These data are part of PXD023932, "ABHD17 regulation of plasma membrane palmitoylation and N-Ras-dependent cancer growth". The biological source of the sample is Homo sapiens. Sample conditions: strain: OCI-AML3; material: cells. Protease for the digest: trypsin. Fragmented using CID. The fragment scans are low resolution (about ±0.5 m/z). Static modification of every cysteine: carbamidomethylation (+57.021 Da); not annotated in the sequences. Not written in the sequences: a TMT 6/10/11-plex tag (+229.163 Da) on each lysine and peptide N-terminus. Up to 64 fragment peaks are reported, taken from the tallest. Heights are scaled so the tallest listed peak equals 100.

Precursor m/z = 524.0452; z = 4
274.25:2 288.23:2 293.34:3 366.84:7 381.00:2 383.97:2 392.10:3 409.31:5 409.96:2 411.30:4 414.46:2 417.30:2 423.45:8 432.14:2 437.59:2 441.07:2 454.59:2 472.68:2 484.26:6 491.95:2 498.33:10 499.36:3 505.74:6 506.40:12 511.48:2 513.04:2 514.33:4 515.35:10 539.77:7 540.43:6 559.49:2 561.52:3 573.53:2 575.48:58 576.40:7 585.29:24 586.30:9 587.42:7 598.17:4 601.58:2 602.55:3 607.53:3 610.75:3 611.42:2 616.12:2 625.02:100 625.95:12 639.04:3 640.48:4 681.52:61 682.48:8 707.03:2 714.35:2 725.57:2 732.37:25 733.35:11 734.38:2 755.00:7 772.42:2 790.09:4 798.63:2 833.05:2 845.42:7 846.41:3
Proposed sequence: DKDGFGAVLFSSHVR
Confidence in the match: 99%
Modifications: only the fixed ones
Explained intensity: 64%
Cleavages seen: 8 of 14
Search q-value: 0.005
Protein match: Unconventional myosin-Ig (MYO1G, B0I1T2)
Protein positions: 862-876
Taxon: Homo sapiens
Precursor neutral mass: 2092.152 Da
Cleavage: one end was not made by the enzyme
Residues the ladder does not order: D1-D3, G4-A7, V14-R15
Interpreted peaks: 274.25 -> y2, 411.30 -> y3, 498.33 -> y4, 585.29 -> y5, 732.37 -> y6, 845.42 -> y7, 639.04 -> y12++, 575.48 -> b7++, 625.02 -> b8++, 681.52 -> b9++, 755.00 -> b10++, 714.35 -> y6-H2O, 499.36 -> y4 iso1, 586.30 -> y5 iso1, 733.35 -> y6 iso1, 846.41 -> y7 iso1